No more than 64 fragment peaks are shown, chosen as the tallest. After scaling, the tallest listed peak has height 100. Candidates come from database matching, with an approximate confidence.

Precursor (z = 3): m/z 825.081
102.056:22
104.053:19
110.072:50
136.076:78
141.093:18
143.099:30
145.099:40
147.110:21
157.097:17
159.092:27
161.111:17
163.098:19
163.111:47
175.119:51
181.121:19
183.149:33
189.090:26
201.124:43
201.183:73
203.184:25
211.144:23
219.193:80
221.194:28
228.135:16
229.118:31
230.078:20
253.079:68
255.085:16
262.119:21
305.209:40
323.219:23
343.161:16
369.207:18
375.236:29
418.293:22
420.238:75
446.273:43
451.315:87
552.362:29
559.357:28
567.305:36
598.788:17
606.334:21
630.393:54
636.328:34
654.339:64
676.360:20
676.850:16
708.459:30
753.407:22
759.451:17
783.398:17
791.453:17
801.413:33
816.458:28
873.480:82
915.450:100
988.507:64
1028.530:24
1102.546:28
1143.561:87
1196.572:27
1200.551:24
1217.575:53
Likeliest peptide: [iTRAQ8plex]-DFSFNIDIN[Deamidated]NN[Deamidated]GGEALATVR
How sure: more likely than not, 65%
Could also be: [iTRAQ8plex]-DFSFNIDINNN[Deamidated]GGEALATVR via the M+1 peak [less likely, 20%]; [iTRAQ8plex]-DFSFNIDINN[Deamidated]N[Deamidated]GGEALATVR [less likely, 15%]
What each peak is (best match): 915.45: b_5; 1143.56: b_7; 873.48: y_9; 420.24: b_1; 988.51: y_10; 654.34: b_3; 630.39: y_6; 1217.58: y_12; 175.12: y_1; 446.27: y_4; 201.12: int. TV; 567.31: b_2; 636.33: b_3-H2O; 801.41: b_4; 229.12: int. ID; 375.24: y_3; 1102.55: y_11; 559.36: y_5; 816.46: y_8; 1028.53: b_6; 1200.55: y_12-NH3; 102.06: imm(E); 262.12: int. FN; 230.08: int. N[Deamidated]N; 783.40: b_4-H2O; 228.14: int. NI; 343.16: int. NID

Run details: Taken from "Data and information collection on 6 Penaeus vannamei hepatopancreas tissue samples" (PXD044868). The sample was obtained from Penaeus vannamei. Recorded for this sample: material: hepatopancreas; treatment: white spot syndrome virus infection; time: 12 h post infection. Proteolysis was carried out with trypsin. The instrument in this experiment was Q Exactive HF.